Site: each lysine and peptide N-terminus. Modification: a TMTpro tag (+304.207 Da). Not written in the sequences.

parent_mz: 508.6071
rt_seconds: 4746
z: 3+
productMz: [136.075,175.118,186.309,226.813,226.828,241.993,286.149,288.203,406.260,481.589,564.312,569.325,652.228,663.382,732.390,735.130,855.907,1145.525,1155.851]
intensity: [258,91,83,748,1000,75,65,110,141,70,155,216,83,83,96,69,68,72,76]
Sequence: TYYEVFEIR
Match confidence: 99%
Monoisotopic mass: 1522.7992 Da | Mass error: +0.2 ppm | Matched intensity: 32% | Species: Bdellovibrio bacteriovorus | Observed mass: 1522.799 Da
Explained peaks: y1 175.118; y2 288.203; y4 564.312; y5 663.382; b1 406.260; b2 569.325; b3 732.390; Imm-Y 136.075

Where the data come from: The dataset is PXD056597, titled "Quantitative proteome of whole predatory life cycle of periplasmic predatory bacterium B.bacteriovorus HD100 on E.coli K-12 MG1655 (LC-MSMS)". Sample: Bdellovibrio bacteriovorus HD100. Recorded for this sample: strain: HD100 and K-12 MG1655; material: cell pellet; genotype: wild type; medium: Ca/HEPES buffer. The enzyme used for digestion was trypsin. Tandem mass spectra were obtained on Orbitrap Fusion Lumos.